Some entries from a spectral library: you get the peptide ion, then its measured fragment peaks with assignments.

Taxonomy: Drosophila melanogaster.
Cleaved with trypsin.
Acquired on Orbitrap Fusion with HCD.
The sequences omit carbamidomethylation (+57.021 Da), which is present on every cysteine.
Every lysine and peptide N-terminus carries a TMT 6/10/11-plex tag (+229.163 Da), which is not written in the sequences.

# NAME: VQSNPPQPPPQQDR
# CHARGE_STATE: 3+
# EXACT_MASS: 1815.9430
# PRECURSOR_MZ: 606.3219
110.071  9%;
114.111  6%;
115.087  13%;
125.824  7%;
136.075  8%;
153.856  7%;
164.803  7%;
167.118  7% (PP-CO internal);
168.408  6%;
175.119  16% (y1);
195.112  9% (PP internal);
198.123  9% (PQ-CO internal);
212.139  21%;
224.420  8%;
226.118  31% (PQ internal);
227.959  34%;
230.169  34% (cleaved tag);
245.809  7%;
298.174  11%;
322.662  13%;
323.171  22% (PPQ internal);
329.239  14% (b1);
355.708  9%;
370.688  17% (y6 2+);
371.189  18%;
376.275  16%;
419.212  13% (y7 2+);
420.225  11% (PPQP internal);
457.297  23% (b2);
460.806  8%;
466.894  7%;
488.081  7%;
526.318  12% (b3-H2O);
541.936  8%;
544.330  20% (b3);
566.256  16% (PPQQD internal);
613.351  21%;
630.378  31% (a4);
641.364  9%;
643.315  31% (y5);
658.372  100% (b4);
662.950  8%;
663.312  13% (PPPQQD internal);
680.333  10%;
740.367  27% (y6);
761.465  8%;
795.438  7%;
830.948  8%;
837.421  73% (y7);
862.917  7%;
1062.535  10% (y9);
1063.534  16%;
1205.809  7%
How sure: 99%

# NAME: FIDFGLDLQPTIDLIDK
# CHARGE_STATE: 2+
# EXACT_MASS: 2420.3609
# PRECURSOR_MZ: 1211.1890
120.081  13% (immonium F);
136.076  7%;
138.055  9%;
168.066  5%;
175.119  5%;
176.160  5%;
186.153  5%;
188.160  5%;
199.107  5% (PT internal);
204.086  6%;
205.980  5%;
227.957  31%;
227.967  14%;
229.118  9% (ID internal);
229.167  5%;
230.170  100% (cleaved tag);
243.098  5%;
349.244  22% (a1);
376.275  85% (y1);
377.238  46% (b1);
409.209  4%;
427.218  22% (PTID internal);
462.327  8% (a2);
489.360  5%;
490.322  21% (b2);
491.303  27% (y2);
540.303  9% (PTIDL internal);
604.386  18% (y3);
605.349  88% (b3);
702.864  5%;
717.469  25% (y4);
724.420  5% (a4);
752.419  17% (b4);
765.418  8%;
795.152  4%;
809.439  23% (b5);
814.485  7% (y5-H2O);
832.498  15% (y5);
836.455  8%;
892.644  4%;
894.529  12% (a6);
922.525  13% (b6);
945.581  9% (y6);
965.479  6%;
1037.550  95% (b7);
1046.630  5% (y7);
1064.565  7%;
1122.643  4% (a8);
1125.668  5% (y8-H2O);
1143.682  54% (y8);
1150.635  23% (b8);
1167.660  17%;
1232.687  5%;
1250.699  9% (a9);
1254.713  11% (y9-NH3);
1260.676  5% (b9-H2O);
1278.694  43% (b9);
1384.819  10% (y10);
1491.130  5%;
1491.280  4%;
1499.848  6% (y11);
1704.883  5%;
1905.793  5%;
2239.521  6%
How sure: 99%

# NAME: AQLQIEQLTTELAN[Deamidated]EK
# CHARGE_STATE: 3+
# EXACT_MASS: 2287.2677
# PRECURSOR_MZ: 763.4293
110.071  8%;
120.081  6%;
136.076  9%;
167.081  5%;
169.133  5%;
185.092  16% (TT-H2O internal);
197.128  10% (LT-H2O internal);
203.102  4% (TT internal);
213.087  4% (TE-H2O internal);
214.154  4% (QL-CO internal);
215.138  10% (LT internal);
227.956  7%;
229.154  4%;
230.170  29% (cleaved tag);
231.097  8% (TE internal);
233.128  9%;
240.097  11% (EQ-H2O internal);
242.149  7% (QL internal);
243.134  14% (IE internal);
258.108  12% (EQ internal);
271.678  4%;
280.165  5%;
280.191  5%;
296.123  4%;
298.176  4%;
314.134  8%;
325.187  6%;
326.171  5%;
335.708  16%;
353.181  3% (QIE-H2O internal);
369.738  4%;
371.192  9% (QIE internal);
376.275  32% (y1);
392.250  15%;
429.265  20% (b2);
456.769  13%;
457.273  14%;
487.309  5% (y2-H2O);
505.318  57% (y2);
514.355  5% (a3);
542.349  19% (b3);
555.333  11%;
574.340  4%;
577.342  5%;
577.843  11%;
620.344  60% (y3);
628.370  4%;
642.411  8% (a4);
670.408  100% (b4);
691.381  53% (y4);
751.455  4%;
755.497  4% (a5);
783.491  46% (b5);
804.467  18% (y5);
884.538  4% (a6);
912.534  44% (b6);
929.569  4%;
934.510  4%;
1013.601  4%;
1034.558  8% (y7);
1040.594  41% (b7);
1135.600  5% (y8);
1153.676  7% (b8);
1154.682  8% (b8 13C)
How sure: 99%

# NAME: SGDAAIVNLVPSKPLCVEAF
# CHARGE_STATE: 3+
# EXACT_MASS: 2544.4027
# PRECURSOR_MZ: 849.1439
110.071  7%;
120.081  14% (immonium F);
133.043  3% (immonium C(cam));
136.075  12%;
159.091  5%;
166.086  7% (y1);
169.097  3%;
175.118  4%;
183.112  3%;
183.149  7% (PL-CO internal);
185.164  4%;
200.139  6% (NL-CO internal);
211.144  4% (PL internal);
214.118  20% (VN internal);
227.957  5%;
227.967  3%;
228.134  4% (NL internal);
229.118  4% (VE internal);
230.169  42% (cleaved tag);
232.111  5%;
237.123  4% (y2);
248.180  3%;
316.166  6%;
327.202  7% (IVN internal);
371.174  9% (PLC internal);
372.708  16%;
376.276  11%;
389.149  5% (CVE internal);
422.242  13%;
456.761  6%;
460.185  3% (CVEA internal);
470.242  3% (PLCV internal);
473.292  5%;
489.250  15% (b3);
514.355  10%;
524.339  6% (PSK-H2O internal);
535.806  5%;
536.308  9%;
542.350  21% (PSK internal);
560.286  14% (b4);
603.330  7% (a5);
631.324  90% (b5);
641.351  3%;
641.415  3% (VPSK internal);
701.438  3%;
716.412  11% (a6);
724.490  4%;
744.408  100% (b6);
752.487  6% (PSKPL internal);
790.927  3%;
821.510  5%;
843.477  28% (b7);
884.523  3%;
912.514  7% (PSKPLC internal);
929.525  4% (a8);
957.519  41% (b8);
1011.581  8%;
1070.607  8% (b9);
1112.631  3%;
1140.623  9%;
1169.673  4% (b10);
1211.663  5%;
1376.744  18% (y10);
1377.745  22% (y10 13C)
How sure: 99%